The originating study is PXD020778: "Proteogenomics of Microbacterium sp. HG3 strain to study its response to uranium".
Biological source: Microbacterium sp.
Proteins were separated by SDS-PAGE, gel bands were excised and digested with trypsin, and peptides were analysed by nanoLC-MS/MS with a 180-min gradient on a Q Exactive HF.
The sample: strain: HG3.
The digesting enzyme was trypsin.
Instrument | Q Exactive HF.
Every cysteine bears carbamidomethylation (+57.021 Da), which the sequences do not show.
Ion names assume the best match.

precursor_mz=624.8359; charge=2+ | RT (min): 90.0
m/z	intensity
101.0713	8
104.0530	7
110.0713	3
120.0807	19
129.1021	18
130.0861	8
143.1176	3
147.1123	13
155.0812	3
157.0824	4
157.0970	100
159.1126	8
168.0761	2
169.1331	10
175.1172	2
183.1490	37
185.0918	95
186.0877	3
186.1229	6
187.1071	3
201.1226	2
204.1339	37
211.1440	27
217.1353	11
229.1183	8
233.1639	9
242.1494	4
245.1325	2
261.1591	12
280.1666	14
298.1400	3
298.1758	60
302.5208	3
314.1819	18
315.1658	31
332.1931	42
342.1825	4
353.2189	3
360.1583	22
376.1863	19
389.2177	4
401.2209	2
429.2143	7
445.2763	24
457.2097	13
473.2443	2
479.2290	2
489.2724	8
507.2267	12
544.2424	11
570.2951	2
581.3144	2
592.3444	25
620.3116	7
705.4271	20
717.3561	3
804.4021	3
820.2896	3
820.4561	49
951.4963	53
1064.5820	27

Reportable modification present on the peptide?
No reportable modification.

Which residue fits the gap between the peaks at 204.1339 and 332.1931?
They sit 128.0592 apart, and that matches glutamine (Q) (residue mass 128.0586).

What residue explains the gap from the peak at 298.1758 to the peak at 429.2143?
That is a gap of 131.0385, so it matches methionine (M) (residue mass 131.0405).

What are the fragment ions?
147.11 is y1+ +K | 204.13 is y2+ +G | 332.19 is y3+ +Q | 445.28 is y4+ +I | 592.34 is y5+ +F | 705.43 is y6+ +I | 353.22 is y6++ | 820.46 is y7+ +D | 951.50 is y8+ +M | 1064.58 is y9+ +L | 581.31 is y10++ +P | 185.09 is b2+ +SP | 298.18 is b3+ +L | 429.21 is b4+ +M | 544.24 is b5+ +D | 804.40 is b7+ +IF | 129.10 is y1-H2O+ | 130.09 is y1-NH3+ | 186.12 is y2-H2O+ | 187.11 is y2-NH3+ | 314.18 is y3-H2O+ | 315.17 is y3-NH3+ | 280.17 is b3-H2O+ | 157.10 is a2+ | 401.22 is a4+ | 183.15 is internal PL-CO | 186.09 is internal QG | 201.12 is internal DI-CO | 211.14 is internal PL | 217.14 is internal LM-CO | 229.12 is internal DI | 233.16 is internal IF-CO | 242.15 is internal IQ | 245.13 is internal LM | 261.16 is internal IF | 342.18 is internal PLM | 360.16 is internal LMD | 376.19 is internal DIF | 389.22 is internal FIQ | 457.21 is internal PLMD | 473.24 is internal LMDI | 489.27 is internal DIFI | 507.23 is internal MDIF | 570.30 is internal PLMDI | 101.07 is Imm-Q | 104.05 is Imm-M | 120.08 is Imm-F

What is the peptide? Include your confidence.
SPLMDIFIQGK (prob. 0.99)

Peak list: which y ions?
y1, y2, y3, y4, y5, y6, y7, y8, y9 and y10.

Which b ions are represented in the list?
b2, b3, b4, b5 and b7.